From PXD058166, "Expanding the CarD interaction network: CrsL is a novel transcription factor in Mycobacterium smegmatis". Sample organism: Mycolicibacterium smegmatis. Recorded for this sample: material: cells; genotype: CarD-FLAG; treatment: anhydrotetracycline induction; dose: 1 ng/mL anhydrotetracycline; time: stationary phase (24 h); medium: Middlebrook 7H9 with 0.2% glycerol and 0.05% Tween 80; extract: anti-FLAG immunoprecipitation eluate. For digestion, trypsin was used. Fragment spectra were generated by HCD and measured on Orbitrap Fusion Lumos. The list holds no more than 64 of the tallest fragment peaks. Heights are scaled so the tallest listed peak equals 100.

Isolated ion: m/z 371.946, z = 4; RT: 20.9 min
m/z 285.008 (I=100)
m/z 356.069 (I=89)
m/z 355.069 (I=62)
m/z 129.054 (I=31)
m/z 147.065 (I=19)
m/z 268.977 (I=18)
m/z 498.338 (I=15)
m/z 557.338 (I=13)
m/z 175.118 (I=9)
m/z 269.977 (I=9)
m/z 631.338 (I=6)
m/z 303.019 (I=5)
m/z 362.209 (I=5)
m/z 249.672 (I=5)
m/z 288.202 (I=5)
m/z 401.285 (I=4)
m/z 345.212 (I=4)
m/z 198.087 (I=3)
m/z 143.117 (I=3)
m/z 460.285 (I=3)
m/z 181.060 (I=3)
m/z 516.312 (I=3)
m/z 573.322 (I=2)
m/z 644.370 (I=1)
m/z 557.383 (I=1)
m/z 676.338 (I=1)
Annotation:
| m/z | ion |
|---|---|
| 175.118 | y1 +R |
| 288.202 | y2 +L |
| 460.285 | y4 +AT |
| 557.338 | y5 +P |
Top hit: DFRGDTVHPATLR
Confidence in the match: 90%
Alternatives: none
Mods: none
Monoisotopic mass: 1483.7532 Da
Matched intensity: 7%
Cleavages seen: 4 of 12
Protein match: RemO protein (MSMEG_4962, A0R226)
Position in protein: 42-54
Organism: Mycolicibacterium smegmatis
Neutral mass: 1483.755 Da
Residues whose order the peaks leave open: D1-H8, A10-T11